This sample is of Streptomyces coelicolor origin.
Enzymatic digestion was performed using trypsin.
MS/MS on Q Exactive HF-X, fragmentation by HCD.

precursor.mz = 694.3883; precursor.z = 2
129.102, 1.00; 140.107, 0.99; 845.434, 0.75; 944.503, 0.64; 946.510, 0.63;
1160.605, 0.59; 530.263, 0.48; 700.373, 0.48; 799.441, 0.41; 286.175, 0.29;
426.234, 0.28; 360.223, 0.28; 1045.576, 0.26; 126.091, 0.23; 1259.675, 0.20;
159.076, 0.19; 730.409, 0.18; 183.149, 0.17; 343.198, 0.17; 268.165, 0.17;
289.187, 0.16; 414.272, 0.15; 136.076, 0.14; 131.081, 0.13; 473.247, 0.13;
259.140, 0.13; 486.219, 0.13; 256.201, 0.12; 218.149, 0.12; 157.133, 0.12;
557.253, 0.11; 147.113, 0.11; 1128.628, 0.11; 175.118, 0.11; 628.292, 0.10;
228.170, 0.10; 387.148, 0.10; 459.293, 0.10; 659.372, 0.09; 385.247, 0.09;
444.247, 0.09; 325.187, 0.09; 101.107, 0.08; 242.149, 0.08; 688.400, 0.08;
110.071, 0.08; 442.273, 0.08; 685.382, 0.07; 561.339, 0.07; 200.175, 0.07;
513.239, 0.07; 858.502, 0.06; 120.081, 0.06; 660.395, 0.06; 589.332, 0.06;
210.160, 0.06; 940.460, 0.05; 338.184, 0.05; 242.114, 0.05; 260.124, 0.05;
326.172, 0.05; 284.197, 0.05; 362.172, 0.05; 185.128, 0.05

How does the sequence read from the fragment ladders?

The precursor ion (m/z 694.3883, charge 2+) has a neutral mass of 1386.762 Da.

y ladder, read from the C-terminal end, beginning with water plus a proton (19.018):
y1 175.118: +156.100 = R
y ion 473.247: +298.129 = an unassigned stretch
y ion 530.263: +57.016 = G
y ion 700.373: +170.110 = perhaps A + V, or G + L/I (order unknown)
y ion 799.441: +99.068 = V
y ion 946.510: +147.069 = F
y ion 1045.576: +99.066 = V
y ion 1160.605: +115.029 = D
y ion 1259.675: +99.070 = V
Whole peptide (MH+) minus the last y ion: 128.09 = K

In the b series, reading runs from the N-terminus and begins at a proton (1.007):
b2 228.170: +227.163 = perhaps K + V (order unknown)
b3 343.198: +115.028 = D
b5 589.332: +246.134 = perhaps F + V (order unknown)
b6 688.400: +99.068 = V
b ion 858.502: +170.102 = perhaps A + V, or G + L/I (order unknown)

Sequence with mass gaps: KVDVFV[gap 170.102]G[gap 298.129]R.

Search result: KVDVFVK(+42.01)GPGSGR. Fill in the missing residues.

The gap of 170.102 is K(+42.01), calculated 170.106.
The gap of 298.129 is PGSG, calculated 298.128.
The peptide's calculated mass is 1386.762 Da.

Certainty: firm, 99%
Fragment assignments: 101.107 [a(1)], 120.081 [imm F], 126.091 [imm K(ac)-NH3], 175.118 [y(1)], 200.175 [a(2)], 210.160 [b(2)-H2O], 228.170 [b(2)], 242.114 [internal PGS], 325.187 [b(3)-H2O], 326.172 [b(3)-NH3], 343.198 [b(3)], 362.172 [internal DVF], 473.247 [y(5)], 513.239 [y(6)-NH3], 530.263 [y(6)], 561.339 [a(5)], 589.332 [b(5)], 685.382 [precursor-H2O 2+], 688.400 [b(6)], 700.373 [y(7)], 799.441 [y(8)], 858.502 [b(7)], 946.510 [y(9)], 1045.576 [y(10)], 1160.605 [y(11)], 1259.675 [y(12)]